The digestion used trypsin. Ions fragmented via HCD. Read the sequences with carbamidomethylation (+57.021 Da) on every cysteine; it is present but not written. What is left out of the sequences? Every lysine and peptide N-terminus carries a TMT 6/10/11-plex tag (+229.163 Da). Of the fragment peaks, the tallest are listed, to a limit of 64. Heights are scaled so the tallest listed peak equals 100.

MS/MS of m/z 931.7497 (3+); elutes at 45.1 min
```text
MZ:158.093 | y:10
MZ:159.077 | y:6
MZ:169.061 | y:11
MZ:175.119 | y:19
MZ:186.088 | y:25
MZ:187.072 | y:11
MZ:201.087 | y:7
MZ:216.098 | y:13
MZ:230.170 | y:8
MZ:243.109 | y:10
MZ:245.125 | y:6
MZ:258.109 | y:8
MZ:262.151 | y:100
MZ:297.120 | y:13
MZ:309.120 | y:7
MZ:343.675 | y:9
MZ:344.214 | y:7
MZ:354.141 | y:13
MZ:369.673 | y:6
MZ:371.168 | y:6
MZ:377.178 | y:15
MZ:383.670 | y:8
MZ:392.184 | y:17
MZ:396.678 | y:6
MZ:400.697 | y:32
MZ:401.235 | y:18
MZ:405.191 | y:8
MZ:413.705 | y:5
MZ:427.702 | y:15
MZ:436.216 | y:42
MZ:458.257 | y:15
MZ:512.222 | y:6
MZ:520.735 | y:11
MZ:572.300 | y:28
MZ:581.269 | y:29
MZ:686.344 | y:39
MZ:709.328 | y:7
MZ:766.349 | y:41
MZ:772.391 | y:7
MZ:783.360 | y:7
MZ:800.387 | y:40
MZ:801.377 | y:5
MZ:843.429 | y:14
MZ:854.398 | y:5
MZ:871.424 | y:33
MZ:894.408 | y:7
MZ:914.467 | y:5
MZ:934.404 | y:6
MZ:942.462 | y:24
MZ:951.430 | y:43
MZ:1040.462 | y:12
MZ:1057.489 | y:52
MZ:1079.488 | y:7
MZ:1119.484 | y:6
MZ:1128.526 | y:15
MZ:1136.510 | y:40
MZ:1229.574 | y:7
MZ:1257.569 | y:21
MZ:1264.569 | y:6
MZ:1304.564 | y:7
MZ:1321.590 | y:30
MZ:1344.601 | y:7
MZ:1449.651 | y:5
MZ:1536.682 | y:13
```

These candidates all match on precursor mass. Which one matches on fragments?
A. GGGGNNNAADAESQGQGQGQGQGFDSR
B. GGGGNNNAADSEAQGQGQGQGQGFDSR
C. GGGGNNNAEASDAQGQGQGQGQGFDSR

A, sequence GGGGNNNAADAESQGQGQGQGQGFDSR. The matched b and y ions number 26 for A, 24 for B and 22 for C.

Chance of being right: 99%
Marked peaks:
mz,ion
158.093,y1-17
159.077,int AD-28
175.119,y1
186.088,int NA
187.072,int AD
201.087,int AE
216.098,int SQ
230.170,tag ion
243.109,int GQG
245.125,y2-17
258.109,int AAD
262.151,y2
344.214,b2
371.168,int NNAA
377.178,y3
401.235,b3
458.257,b4
572.300,b5
581.269,y5
686.344,b6
709.328,y6
766.349,y7
772.391,a7
783.360,b7-17
800.387,b7
843.429,a8
854.398,b8-17
871.424,b8
894.408,y8
914.467,a9
934.404,y9-17
942.462,b9
951.430,y9
1040.462,b10-17
1057.489,b10
1079.488,y10
1119.484,y11-17
1128.526,b11
1136.510,y11
1229.574,a12
1257.569,b12
1264.569,y12
1304.564,y13-17
1321.590,y13
1344.601,b13
1449.651,y14
1536.682,y15